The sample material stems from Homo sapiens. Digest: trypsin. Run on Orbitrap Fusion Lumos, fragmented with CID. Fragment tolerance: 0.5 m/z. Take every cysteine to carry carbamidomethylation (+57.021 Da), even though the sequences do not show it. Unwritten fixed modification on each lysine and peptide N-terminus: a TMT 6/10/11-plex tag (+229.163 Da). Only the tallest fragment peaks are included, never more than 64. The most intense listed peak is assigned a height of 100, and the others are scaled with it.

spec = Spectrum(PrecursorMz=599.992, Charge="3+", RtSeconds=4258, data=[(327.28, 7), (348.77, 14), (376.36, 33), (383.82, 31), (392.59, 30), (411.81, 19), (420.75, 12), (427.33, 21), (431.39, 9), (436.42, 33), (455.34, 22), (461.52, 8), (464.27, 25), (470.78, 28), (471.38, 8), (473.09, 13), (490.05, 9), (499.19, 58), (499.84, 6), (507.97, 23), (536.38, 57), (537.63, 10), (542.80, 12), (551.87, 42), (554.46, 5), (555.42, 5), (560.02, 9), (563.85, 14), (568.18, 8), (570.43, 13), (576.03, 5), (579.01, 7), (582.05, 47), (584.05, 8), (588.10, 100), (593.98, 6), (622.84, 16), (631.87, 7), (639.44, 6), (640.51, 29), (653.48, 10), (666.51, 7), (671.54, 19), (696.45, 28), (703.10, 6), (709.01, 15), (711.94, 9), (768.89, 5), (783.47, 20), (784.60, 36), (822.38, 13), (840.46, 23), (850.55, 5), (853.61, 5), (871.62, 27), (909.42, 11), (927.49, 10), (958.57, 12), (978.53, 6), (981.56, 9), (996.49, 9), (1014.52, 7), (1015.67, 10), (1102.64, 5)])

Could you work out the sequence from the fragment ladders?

The 3+ precursor ion, m/z 599.992, has neutral mass 1796.954 Da.

We read the y series from the C-terminus, starting from water plus a proton (19.018):
y1 376.36: +357.34 = K(+229.16)
y2 536.38: +160.02 = C(+57.02)
y3 696.45: +160.07 = C(+57.02)
y4 783.47: +87.02 = S
y5 840.46: +56.99 = G
y6 927.49: +87.03 = S
y7 1014.52: +87.03 = S
Gap from the last y ion to MH+: 783.44 = residues not identified by this step

Series: b; read from: N-terminus; start: a proton (1.007):
b 471.38: +470.37 = possibly L/I + Q, after taking off the terminal +229.16 (order not shown)
b 570.43: +99.05 = V
b 671.54: +101.11 = T
b 784.60: +113.06 = L/I
b 871.62: +87.02 = S
b 958.57: +86.95 = S
b 1015.67: +57.10 = G
b 1102.64: +86.97 = S
The last b ion falls 677.31 short of MH+ minus water, which corresponds to residues not identified by this step

Together the steps give <gap 470.37>VTLSSGSCCK, with each open stretch written as its mass. Each L may be isoleucine.

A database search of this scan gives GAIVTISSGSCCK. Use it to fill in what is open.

[TMT6plex]-GAI accounts for the 470.37 gap (calc. 470.306).
Calculated mass 1796.953 Da; observed 1796.954 Da.

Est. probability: 0.99
What each peak is: y1 = 376.36, y2 = 536.38, y3 = 696.45, y3 2+ = 348.77, y4 = 783.47, y5 = 840.46, y5 2+ = 420.75, y6 = 927.49, y6 2+ = 464.27, y7 = 1014.52, y7 2+ = 507.97, b3 = 471.38, b4 = 570.43, b5 = 671.54, b6 = 784.60, b7 = 871.62, b7 2+ = 436.42, b8 = 958.57, b9 = 1015.67, b10 = 1102.64, b10 2+ = 551.87, b11 2+ = 631.87, y7-H2O = 996.49, y8-H2O 2+ = 555.42, b5-H2O = 653.48, b6-H2O 2+ = 383.82, b7-H2O = 853.61, b7-H2O 2+ = 427.33, b12-H2O 2+ = 703.10, b12 2+ or y11-H2O 2+ = 711.94